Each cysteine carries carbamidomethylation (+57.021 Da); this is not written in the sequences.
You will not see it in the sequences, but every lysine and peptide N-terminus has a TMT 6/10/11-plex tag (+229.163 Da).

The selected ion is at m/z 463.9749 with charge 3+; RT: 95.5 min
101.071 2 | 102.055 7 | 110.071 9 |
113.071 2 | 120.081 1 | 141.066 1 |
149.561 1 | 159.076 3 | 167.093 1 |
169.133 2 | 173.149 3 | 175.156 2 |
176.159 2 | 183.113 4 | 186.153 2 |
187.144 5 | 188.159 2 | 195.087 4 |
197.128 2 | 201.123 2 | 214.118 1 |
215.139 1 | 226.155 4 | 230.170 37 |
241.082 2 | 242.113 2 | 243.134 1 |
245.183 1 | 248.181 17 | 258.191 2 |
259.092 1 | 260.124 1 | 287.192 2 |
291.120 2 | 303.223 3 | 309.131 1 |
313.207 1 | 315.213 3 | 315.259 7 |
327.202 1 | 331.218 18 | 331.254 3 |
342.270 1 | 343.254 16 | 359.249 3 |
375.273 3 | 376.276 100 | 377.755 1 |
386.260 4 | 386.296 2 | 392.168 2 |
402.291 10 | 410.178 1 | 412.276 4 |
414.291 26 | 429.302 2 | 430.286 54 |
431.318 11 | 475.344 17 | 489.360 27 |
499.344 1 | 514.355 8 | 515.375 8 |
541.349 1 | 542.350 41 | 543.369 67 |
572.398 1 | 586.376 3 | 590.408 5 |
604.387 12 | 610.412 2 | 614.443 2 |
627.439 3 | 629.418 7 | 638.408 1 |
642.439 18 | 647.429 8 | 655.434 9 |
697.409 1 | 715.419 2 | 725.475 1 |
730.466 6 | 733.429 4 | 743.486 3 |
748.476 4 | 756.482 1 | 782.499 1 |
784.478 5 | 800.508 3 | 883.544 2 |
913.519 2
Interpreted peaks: 376.276 is y1 | 489.360 is y2 | 245.183 is y2++ | 590.408 is y3 | 647.429 is y4 | 748.476 is y5 | 331.218 is b1 | 430.286 is b2 | 543.369 is b3 | 642.439 is b4 | 743.486 is b5 | 800.508 is b6 | 359.249 is y1-NH3 | 572.398 is y3-H2O | 287.192 is y3-NH3++ | 629.418 is y4-H2O | 315.213 is y4-H2O++ | 730.466 is y5-H2O | 412.276 is b2-H2O | 725.475 is b5-H2O | 782.499 is b6-H2O | 883.544 is b7-H2O | 303.223 is a1 | 402.291 is a2 | 515.375 is a3 | 614.443 is a4 | 141.066 is internal TG-H2O | 159.076 is internal TG | 183.113 is internal VT-H2O | 187.144 is internal TI-CO | 197.128 is internal TI-H2O | 201.123 is internal VT | 215.139 is internal TI | 242.113 is internal TGT-H2O | 260.124 is internal TGT | 230.170 is cleaved tag
Shortlist:
- TVLVTGTIK - 99%
Modifications: only the fixed ones
Formula: C58[13C]8H118N12[15N]2O17
Theoretical neutral mass: 1388.9008 Da
Precursor error: +1.5 ppm
Share of listed intensity explained: 61%
Backbone bonds with an ion: 8 of 8
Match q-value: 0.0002
Protein's organism: Sus scrofa
Order not shown by the fragments: none

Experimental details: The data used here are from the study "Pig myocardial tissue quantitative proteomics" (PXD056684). The biological source of the sample is Sus scrofa domesticus. Myocardial proteins were digested with trypsin on 30K filters and labelled with TMT10plex. Peptides were separated on a 50 cm C18 nano-column with a 300 min gradient and analysed on an Orbitrap Fusion by DDA with HCD fragmentation. Sample details: strain: Large White; material: myocardial tissue. The enzyme used for digestion was trypsin. Mass spectrometer: Orbitrap Fusion. Fragmentation method: HCD.